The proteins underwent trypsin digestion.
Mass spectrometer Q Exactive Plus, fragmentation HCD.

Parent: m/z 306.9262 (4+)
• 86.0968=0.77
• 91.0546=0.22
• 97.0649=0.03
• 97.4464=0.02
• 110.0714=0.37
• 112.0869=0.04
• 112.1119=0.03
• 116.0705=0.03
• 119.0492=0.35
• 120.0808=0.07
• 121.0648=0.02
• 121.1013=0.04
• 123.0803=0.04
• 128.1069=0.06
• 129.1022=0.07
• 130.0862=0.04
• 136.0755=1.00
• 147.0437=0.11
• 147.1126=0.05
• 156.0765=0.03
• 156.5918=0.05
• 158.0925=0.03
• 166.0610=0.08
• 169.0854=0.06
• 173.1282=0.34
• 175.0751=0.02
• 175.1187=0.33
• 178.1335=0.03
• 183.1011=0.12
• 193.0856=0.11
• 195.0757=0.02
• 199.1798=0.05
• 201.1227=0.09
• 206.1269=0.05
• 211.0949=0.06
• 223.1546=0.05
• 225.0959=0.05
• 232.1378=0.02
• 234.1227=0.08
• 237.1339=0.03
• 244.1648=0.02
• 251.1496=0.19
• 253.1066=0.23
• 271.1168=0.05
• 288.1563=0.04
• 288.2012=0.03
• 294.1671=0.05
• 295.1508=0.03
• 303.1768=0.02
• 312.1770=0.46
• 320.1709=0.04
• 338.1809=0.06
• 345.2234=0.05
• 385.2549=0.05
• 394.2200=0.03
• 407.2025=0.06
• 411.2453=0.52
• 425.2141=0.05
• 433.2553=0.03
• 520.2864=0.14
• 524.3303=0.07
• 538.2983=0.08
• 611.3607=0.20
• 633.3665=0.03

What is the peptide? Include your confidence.
YLHSLSIVHR
Confidence in the match: 99%

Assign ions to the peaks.
- 175.12: y1
- 312.18: y2
- 156.59: y2 2+
- 411.25: y3
- 206.13: y3 2+
- 524.33: y4
- 611.36: y5
- 158.09: y1-NH3
- 294.17: y2-H2O
- 295.15: y2-NH3
- 394.22: y3-NH3
- 173.13: int SL-CO
- 201.12: int SL
- 223.15: int LH-CO
- 225.10: int HS
- 237.13: int VH
- 251.15: int LH
- 288.16: int SLS
- 320.17: int LHS-H2O
- 338.18: int LHS
- 425.21: int HSLS
- 86.10: imm L/I
- 110.07: imm H
- 112.09: imm R-NH3
- 136.08: imm Y

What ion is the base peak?
m/z: 136.0755 | Ion: imm Y | Description: the immonium ion of tyrosine

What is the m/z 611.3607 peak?
m/z 611.3607 corresponds to y5, i.e. the last 5 residues (SIVHR), charge 1+.

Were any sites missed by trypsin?
No site was missed.